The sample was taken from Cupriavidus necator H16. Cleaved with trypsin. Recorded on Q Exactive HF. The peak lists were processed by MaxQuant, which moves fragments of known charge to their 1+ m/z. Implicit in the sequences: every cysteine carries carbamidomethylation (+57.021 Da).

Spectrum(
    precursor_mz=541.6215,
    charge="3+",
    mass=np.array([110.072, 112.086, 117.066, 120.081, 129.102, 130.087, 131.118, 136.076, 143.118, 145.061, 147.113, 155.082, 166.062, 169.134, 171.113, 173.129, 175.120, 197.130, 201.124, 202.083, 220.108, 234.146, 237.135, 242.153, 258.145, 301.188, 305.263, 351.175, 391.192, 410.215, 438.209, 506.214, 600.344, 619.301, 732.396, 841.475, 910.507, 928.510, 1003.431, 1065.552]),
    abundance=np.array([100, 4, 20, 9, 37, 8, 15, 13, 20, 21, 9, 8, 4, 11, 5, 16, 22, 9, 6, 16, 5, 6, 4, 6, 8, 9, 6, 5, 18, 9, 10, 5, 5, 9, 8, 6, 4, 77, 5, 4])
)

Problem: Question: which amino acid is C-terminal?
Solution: Residue: arginine (R).

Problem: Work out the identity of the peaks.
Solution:
175.120 → y1
391.192 → y3
506.214 → y4
619.301 → y5
732.396 → y6
928.510 → y8
1065.552 → y9
145.061 → b2
258.145 → b3
910.507 → y8-H2O
117.066 → a2
143.118 → internal-GL-CO
169.134 → internal-PV-CO
171.113 → internal-GL
173.129 → internal-LS-CO
197.130 → internal-PV
201.124 → internal-LS
202.083 → internal-SN
237.135 → internal-VH
351.175 → internal-NVH
438.209 → internal-SNVH
110.072 → imm H
112.086 → imm R-NH3

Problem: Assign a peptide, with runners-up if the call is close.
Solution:
1. SGLSNVHPVLIDSER (0.99)

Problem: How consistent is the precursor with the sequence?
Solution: The expected m/z is 541.6214, making the error +0.2 ppm.

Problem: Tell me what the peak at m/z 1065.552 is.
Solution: The peak at m/z 1065.552 is y9: the last 9 residues (HPVLIDSER), charge 1+.

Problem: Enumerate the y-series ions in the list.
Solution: y1, y3, y4, y5, y6, y8 and y9.

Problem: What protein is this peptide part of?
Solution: RsmB/NOP family class I SAM-dependent RNA methyltransferase (sun1, Q0K7A5), residues 315 to 329.